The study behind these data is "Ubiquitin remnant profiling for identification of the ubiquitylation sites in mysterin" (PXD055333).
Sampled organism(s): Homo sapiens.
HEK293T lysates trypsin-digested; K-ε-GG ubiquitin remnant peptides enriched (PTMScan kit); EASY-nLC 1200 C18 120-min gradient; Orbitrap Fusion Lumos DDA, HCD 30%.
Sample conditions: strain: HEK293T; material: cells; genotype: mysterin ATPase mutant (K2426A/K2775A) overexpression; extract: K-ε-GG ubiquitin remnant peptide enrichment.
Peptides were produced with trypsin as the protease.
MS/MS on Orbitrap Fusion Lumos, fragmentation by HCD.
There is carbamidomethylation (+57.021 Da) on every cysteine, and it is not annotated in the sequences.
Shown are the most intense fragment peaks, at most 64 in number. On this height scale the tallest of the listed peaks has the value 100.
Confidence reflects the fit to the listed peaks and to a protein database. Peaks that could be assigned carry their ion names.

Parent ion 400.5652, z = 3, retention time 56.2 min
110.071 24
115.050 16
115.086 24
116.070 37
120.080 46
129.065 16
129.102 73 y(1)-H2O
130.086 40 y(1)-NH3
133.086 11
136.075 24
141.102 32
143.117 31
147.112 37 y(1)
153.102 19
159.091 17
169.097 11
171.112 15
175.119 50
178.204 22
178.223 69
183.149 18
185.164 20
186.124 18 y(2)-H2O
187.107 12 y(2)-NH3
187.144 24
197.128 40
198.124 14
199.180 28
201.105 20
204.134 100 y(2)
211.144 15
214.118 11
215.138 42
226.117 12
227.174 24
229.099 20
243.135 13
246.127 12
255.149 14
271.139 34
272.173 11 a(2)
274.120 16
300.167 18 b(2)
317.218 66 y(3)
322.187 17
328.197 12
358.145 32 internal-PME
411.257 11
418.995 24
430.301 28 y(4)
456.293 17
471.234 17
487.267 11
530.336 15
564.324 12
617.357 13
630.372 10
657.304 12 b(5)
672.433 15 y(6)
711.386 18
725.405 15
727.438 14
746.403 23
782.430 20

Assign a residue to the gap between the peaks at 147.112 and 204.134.
The separation is 57.022, consistent with glycine (G) at residue mass 57.021.

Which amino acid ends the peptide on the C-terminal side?
Lysine, written K.

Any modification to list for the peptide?
Yes, the following: a diglycine remnant of ubiquitin on K2.

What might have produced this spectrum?
GK(+114.04)PMELIIGK (secure)